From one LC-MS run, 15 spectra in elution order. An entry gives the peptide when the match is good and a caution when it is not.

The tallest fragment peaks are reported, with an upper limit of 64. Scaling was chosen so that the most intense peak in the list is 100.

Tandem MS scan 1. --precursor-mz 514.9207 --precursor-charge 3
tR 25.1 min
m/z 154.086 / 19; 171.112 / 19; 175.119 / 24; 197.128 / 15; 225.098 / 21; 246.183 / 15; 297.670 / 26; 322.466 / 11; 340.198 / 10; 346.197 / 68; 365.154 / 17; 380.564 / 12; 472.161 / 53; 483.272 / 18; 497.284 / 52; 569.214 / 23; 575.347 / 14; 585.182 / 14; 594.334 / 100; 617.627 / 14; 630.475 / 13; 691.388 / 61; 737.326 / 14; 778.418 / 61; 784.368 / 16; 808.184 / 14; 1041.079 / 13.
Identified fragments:
175.119  y1
497.284  y4
594.334  y5
297.670  y5++
691.388  y6
346.197  y6++
778.418  y7
225.098  b2
472.161  b4
569.214  b5
197.128  int. PV
Candidate sequences:
1. SHSC[Carbamidomethyl]PPVSPPPPQR [99%]

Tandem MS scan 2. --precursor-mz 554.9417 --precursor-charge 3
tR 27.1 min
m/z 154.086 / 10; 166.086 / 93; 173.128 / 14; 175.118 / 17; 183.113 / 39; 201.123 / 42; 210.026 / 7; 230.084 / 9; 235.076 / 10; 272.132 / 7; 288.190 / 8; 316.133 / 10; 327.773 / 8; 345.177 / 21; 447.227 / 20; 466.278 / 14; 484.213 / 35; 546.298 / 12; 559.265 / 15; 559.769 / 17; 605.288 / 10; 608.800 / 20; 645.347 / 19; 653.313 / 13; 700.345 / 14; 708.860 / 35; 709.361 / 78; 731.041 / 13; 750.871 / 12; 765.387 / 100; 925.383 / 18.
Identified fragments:
559.265  y11++
708.860  y14++
447.227  b4
546.298  b5
608.800  b11++
700.345  y14-NH3++
183.113  b2-CH4SO
316.133  b3-H2O
559.769  y11++ isotope
Candidate sequences:
1. VM[Oxidation]SLVAERENAGGGEK [90%]

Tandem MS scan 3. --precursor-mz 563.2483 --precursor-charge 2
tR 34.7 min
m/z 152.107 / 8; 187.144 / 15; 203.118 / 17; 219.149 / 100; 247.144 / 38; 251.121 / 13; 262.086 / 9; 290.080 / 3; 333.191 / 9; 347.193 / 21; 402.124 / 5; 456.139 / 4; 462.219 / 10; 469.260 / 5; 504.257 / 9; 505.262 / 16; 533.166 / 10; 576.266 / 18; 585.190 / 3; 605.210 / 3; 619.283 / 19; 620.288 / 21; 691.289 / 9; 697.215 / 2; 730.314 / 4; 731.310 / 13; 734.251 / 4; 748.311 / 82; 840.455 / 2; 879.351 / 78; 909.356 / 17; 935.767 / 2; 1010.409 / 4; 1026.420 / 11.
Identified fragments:
347.193  y3
462.219  y4
576.266  y5
691.289  y6
748.311  y7
879.351  y8
1026.420  y9
247.144  b2
219.149  a2
402.124  int. GDND
Candidate sequences:
1. VFMGDNDAEK [99%]

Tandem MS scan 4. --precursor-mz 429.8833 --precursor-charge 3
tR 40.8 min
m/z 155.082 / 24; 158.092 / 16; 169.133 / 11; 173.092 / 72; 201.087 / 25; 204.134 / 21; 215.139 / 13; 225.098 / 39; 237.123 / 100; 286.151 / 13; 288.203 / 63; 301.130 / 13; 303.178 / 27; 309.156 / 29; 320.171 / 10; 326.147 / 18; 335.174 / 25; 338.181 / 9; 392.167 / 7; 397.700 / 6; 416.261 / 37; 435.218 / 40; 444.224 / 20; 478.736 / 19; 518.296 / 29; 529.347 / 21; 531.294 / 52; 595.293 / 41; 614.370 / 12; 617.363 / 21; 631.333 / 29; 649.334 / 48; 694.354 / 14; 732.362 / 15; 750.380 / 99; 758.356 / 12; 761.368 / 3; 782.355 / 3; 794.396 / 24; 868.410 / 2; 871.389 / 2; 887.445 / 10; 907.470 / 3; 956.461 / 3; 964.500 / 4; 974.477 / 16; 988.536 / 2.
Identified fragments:
288.203  y2
518.296  y4
649.334  y5
750.380  y6
887.445  y7
444.224  y7++
974.477  y8
201.087  b2
871.389  b8
158.092  y1-NH3
631.333  y5-H2O
732.362  y6-H2O
435.218  y7-H2O++
956.461  y8-H2O
478.736  y8-H2O++
173.092  a2
225.098  int. SH
320.171  int. LSH-H2O
326.147  int. SHT
338.181  int. LSH
Candidate sequences:
1. AELSHTMTELR [99%]

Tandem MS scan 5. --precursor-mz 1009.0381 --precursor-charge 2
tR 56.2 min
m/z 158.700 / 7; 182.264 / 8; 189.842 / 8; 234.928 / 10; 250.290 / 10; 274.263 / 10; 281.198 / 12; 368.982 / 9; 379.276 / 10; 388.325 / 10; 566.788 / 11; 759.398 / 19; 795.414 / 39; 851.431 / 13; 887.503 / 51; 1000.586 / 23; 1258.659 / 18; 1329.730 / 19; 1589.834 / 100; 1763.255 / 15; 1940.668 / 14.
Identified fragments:
887.503  y7
1000.586  y8
1329.730  y11
1589.834  y13
795.414  y13++
759.398  b7
1258.659  b11
851.431  y14-NH3++
281.198  b3-H2O
Candidate sequences:
1. GKLEPYAEEIKTQVQQR [90%]

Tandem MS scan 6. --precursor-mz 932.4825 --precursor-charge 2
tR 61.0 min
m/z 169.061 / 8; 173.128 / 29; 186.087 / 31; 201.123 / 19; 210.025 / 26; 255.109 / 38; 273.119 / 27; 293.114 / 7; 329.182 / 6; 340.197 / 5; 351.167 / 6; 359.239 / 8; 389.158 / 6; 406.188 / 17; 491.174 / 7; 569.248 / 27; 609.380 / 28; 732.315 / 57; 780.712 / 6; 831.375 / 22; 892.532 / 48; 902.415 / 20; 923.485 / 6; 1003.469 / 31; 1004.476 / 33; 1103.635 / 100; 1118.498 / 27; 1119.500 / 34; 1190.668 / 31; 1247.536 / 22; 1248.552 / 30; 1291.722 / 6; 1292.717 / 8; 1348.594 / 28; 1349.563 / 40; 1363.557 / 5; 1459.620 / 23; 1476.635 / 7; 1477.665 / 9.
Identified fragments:
359.239  y3
609.380  y5
892.532  y8
1103.635  y10
1190.668  y11
1291.722  y12
201.123  b2
173.128  a2
923.485  p-H2O++
1292.717  y12 isotope
Candidate sequences:
1. SLEGEGTSPNPSVHLALR [90%]

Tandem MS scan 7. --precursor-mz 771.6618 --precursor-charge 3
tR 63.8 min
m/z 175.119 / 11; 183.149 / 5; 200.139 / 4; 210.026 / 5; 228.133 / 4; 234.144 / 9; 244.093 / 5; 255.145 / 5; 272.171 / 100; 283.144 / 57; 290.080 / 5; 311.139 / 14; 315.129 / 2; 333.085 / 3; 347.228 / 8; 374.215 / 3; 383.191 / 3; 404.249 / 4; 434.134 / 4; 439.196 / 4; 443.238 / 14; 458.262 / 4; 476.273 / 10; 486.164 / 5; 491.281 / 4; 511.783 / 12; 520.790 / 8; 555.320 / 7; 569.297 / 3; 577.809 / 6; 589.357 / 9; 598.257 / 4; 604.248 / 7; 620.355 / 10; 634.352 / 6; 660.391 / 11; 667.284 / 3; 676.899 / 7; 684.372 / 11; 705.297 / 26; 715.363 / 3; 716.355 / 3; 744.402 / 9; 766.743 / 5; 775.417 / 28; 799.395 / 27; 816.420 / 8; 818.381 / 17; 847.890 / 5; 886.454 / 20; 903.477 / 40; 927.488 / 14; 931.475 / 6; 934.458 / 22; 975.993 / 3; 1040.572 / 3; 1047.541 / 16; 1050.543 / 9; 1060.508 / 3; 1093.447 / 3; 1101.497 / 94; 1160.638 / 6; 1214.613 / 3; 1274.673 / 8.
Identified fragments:
175.119  y1
272.171  y2
604.248  y5
705.297  y6
818.381  y7
1060.508  y9
1093.447  b10
255.145  y2-NH3
598.257  b5-H2O
333.085  int. C[Carbamidomethyl]GD
434.134  int. TC[Carbamidomethyl]GD
Candidate sequences:
1. EDGKWSSSTDC[Carbamidomethyl]ELITC[Carbamidomethyl]GDPR [90%]

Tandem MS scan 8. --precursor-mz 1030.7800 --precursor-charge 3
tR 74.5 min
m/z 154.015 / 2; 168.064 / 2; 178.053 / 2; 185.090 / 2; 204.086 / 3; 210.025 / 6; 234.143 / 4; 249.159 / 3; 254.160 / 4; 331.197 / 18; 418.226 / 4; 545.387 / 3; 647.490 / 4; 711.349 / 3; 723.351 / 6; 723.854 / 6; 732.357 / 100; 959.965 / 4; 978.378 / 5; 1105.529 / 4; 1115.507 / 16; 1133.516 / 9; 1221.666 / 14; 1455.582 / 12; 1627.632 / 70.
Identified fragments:
234.143  y2
331.197  y3
418.226  y4
732.357  y12++
1455.582  b11
1627.632  b13
723.351  y12-H2O++
249.159  a2
185.090  int. SP
254.160  int. PR
723.854  y12-H2O++ isotope
Candidate sequences:
1. YLEEDYC[Carbamidomethyl]RNPDGDPRPWC[Carbamidomethyl]FTTSPSK [60%]
2. something else [40%]

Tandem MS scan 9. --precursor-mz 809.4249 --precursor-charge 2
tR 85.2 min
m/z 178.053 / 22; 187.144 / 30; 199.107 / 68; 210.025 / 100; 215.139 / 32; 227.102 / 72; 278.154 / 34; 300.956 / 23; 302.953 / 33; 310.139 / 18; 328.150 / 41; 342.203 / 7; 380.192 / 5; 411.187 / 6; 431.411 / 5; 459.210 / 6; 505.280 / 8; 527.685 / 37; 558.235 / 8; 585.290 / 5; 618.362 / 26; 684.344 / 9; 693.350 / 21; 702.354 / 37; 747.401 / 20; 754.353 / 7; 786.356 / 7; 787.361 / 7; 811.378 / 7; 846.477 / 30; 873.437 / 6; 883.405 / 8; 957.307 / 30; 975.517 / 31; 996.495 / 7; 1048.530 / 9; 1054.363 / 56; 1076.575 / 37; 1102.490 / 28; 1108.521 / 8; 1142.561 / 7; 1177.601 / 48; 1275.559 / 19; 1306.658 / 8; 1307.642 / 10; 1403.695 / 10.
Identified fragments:
278.154  y2
505.280  y4
618.362  y5
747.401  y6
846.477  y7
975.517  y8
1076.575  y9
1177.601  y10
1306.658  y11
1403.695  y12
702.354  y12++
215.139  b2
693.350  y12-H2O++
754.353  b7-H2O
187.144  a2
310.139  int. TPE-H2O
328.150  int. TPE
342.203  int. VEL
459.210  int. TEVE
Candidate sequences:
1. ITPETTEVELNIMK [99%]

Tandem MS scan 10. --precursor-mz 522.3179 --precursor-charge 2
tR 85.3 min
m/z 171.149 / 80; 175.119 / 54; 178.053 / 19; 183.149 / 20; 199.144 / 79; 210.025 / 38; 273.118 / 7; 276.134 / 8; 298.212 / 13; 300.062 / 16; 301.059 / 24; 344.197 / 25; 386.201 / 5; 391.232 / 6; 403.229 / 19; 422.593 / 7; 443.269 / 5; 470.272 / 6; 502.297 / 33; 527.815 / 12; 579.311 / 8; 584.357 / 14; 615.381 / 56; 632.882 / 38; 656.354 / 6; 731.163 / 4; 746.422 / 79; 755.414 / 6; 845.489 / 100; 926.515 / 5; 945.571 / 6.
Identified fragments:
175.119  y1
403.229  y3
502.297  y4
615.381  y5
746.422  y6
845.489  y7
199.144  b2
298.212  b3
273.118  y2-NH3
386.201  y3-NH3
171.149  a2
344.197  int. VML
443.269  int. VVML
Candidate sequences:
1. VVVMLVIDR [99%]

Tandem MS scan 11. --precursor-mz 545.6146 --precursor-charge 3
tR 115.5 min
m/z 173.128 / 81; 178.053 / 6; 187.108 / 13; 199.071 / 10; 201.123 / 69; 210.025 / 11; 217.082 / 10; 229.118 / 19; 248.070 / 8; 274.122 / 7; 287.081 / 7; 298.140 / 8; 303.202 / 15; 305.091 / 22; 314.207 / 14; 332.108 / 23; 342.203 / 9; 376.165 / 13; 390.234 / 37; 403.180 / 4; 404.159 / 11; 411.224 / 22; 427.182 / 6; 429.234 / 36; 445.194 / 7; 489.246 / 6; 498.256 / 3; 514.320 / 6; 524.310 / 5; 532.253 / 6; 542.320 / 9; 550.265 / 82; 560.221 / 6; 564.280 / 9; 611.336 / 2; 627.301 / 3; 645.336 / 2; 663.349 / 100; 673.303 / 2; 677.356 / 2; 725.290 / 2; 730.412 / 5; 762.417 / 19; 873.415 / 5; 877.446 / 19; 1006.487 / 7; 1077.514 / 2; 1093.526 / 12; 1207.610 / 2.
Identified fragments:
303.202  y3
390.234  y4
550.265  y5
663.349  y6
762.417  y7
877.446  y8
1006.487  y9
1093.526  y10
201.123  b2
314.207  b3
429.234  b4
542.320  b5
873.415  b8
187.108  y4-NH3++
532.253  y5-H2O
645.336  y6-H2O
411.224  b4-H2O
524.310  b5-H2O
611.336  b6-H2O
173.128  a2
514.320  a5
199.071  int. SE-H2O
217.082  int. SE
229.118  int. ID
248.070  int. C[Carbamidomethyl]S
274.122  int. LC[Carbamidomethyl]
287.081  int. C[Carbamidomethyl]SG-H2O
305.091  int. C[Carbamidomethyl]SG
332.108  int. SED
342.203  int. LID
404.159  int. C[Carbamidomethyl]SGV
445.194  int. DISE
Candidate sequences:
1. SLIDISEDVLC[Carbamidomethyl]SGVK [99%]

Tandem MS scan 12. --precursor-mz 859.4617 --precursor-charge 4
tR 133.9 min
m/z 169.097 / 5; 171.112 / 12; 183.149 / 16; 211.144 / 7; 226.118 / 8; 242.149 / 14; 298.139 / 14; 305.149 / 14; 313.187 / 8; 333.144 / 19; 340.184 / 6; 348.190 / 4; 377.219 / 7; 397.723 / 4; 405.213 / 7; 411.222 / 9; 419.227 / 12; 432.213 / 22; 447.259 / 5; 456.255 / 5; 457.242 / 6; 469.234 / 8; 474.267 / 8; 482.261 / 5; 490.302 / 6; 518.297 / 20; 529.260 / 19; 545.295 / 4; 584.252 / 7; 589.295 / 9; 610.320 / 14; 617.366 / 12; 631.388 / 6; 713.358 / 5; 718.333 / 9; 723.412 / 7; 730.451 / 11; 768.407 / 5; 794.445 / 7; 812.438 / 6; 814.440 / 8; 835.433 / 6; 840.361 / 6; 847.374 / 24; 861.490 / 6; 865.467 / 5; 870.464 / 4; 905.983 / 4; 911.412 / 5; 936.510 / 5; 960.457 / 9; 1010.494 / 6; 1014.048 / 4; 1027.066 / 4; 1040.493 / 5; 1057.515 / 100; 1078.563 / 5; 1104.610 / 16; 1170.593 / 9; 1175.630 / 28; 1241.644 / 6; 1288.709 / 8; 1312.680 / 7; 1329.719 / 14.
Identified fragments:
474.267  y4
589.295  y5
718.333  y6
847.374  y7
960.457  y8
1057.515  y9
529.260  y9++
1170.593  y10
1241.644  y11
1312.680  y12
171.112  b2
242.149  b3
405.213  b4
518.297  b5
617.366  b6
730.451  b7
861.490  b8
1104.610  b10
1329.719  b12
870.464  b16++
905.983  b17++
456.255  y4-H2O
457.242  y4-NH3
1040.493  y9-NH3
377.219  a4
490.302  a5
169.097  int. PA
183.149  int. LP-CO
211.144  int. LP
226.118  int. PQ
298.139  int. PAE
313.187  int. LAQ
340.184  int. PIE
348.190  int. AYL
411.222  int. PAEL
419.227  int. AAYL
447.259  int. AYLV
482.261  int. PAELA
584.252  int. PIEED
610.320  int. PAELAQ
Candidate sequences:
1. VAAYLVLMKDPQPAELAQLAAALPIEEDQQAK [99%]

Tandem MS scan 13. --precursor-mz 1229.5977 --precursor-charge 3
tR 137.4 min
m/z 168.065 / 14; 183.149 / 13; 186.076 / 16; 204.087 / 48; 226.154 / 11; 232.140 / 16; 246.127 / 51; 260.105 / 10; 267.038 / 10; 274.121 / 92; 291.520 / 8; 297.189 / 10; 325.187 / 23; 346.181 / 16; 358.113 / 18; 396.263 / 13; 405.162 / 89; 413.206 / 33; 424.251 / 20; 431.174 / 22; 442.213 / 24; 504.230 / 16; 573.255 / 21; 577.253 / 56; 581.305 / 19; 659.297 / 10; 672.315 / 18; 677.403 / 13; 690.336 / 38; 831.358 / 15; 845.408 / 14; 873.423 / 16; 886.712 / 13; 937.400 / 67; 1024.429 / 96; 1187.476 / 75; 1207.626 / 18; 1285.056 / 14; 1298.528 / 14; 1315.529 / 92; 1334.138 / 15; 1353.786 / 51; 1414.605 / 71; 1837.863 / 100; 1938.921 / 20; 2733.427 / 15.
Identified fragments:
232.140  y2
346.181  y3
577.253  y5
937.400  y8
1024.429  y9
1187.476  y10
1315.529  y11
1414.605  y12
1837.863  y16
1938.921  y17
274.121  b2
405.162  b3
504.230  b4
690.336  b6
1298.528  y11-NH3
573.255  b5-H2O
672.315  b6-H2O
246.127  a2
325.187  int. PLN
424.251  int. PLNV
Candidate sequences:
1. C[Carbamidomethyl]IMVSVTPAPSLDYTLTPLNVVQYSSC[Carbamidomethyl]LC[Carbamidomethyl]ANGR [90%]

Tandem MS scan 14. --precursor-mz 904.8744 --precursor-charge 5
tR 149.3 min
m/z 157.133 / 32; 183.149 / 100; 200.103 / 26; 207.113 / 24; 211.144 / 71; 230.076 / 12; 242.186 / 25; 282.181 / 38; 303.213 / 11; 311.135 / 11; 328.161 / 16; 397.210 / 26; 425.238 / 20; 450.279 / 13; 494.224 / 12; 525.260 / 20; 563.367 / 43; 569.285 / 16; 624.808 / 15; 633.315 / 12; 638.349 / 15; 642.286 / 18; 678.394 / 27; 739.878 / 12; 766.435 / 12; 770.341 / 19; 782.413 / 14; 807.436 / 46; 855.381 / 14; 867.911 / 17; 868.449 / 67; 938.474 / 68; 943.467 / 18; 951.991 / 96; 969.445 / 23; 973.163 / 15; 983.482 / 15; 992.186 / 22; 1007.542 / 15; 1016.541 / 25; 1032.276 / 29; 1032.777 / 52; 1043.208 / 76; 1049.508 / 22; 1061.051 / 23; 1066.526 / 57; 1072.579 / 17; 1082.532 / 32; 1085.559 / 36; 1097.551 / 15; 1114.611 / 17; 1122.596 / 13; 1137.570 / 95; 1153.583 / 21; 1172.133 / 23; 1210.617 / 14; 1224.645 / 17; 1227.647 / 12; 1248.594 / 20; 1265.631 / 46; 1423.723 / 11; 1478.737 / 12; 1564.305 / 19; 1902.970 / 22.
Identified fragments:
303.213  y2
450.279  y3
563.367  y4
678.394  y5
807.436  y6
938.474  y7
1066.526  y8
1137.570  y9
569.285  y9++
1265.631  y10
633.315  y10++
1478.737  y12
739.878  y12++
1902.970  y16
951.991  y16++
1072.579  y18++
1172.133  y20++
1085.559  y28+++
282.181  b3
1049.508  y8-NH3
525.260  y8-NH3++
1248.594  y10-NH3
624.808  y10-NH3++
943.467  y16-NH3++
1227.647  y21-NH3++
157.133  a2
183.149  int. PL-CO
200.103  int. QA
211.144  int. PL
230.076  int. DN
242.186  int. LK
328.161  int. QAQ
397.210  int. PLAD
425.238  int. PLVD
638.349  int. PLVDNV
642.286  int. PLADNM
Candidate sequences:
1. LAPLADNMQAQLKPLAENMQAQLKPLVDNVQAQMEDLFRK [90%]

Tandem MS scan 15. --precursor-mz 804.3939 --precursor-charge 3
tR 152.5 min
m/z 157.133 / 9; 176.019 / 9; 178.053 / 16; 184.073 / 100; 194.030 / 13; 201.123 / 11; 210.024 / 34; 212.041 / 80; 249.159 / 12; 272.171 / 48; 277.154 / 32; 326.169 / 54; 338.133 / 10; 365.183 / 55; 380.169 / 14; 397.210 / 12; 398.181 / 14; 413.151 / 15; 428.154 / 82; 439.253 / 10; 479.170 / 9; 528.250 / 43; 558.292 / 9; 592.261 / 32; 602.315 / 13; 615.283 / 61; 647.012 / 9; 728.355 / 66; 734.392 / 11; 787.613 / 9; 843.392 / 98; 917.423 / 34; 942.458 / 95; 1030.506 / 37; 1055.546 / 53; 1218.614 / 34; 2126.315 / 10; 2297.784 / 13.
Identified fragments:
365.183  y3
528.250  y4
615.283  y5
728.355  y6
843.392  y7
942.458  y8
1055.546  y9
1218.614  y10
592.261  b5
917.423  b8
1030.506  b9
157.133  a2
201.123  int. LS
249.159  int. LY-CO
277.154  int. LY
326.169  int. PID
338.133  int. SYS
439.253  int. PIDL
602.315  int. PIDLY
Candidate sequences:
1. LAEDYPIDLYYLVDLSYSMK [99%]

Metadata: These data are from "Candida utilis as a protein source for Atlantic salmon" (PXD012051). The sample was sourced from Salmo salar. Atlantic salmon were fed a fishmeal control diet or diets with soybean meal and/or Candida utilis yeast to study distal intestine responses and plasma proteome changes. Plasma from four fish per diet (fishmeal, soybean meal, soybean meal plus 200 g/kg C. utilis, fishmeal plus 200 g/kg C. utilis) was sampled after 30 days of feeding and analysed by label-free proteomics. Sample details: material: blood plasma. Proteins were cut into peptides with trypsin. Measured on Q Exactive.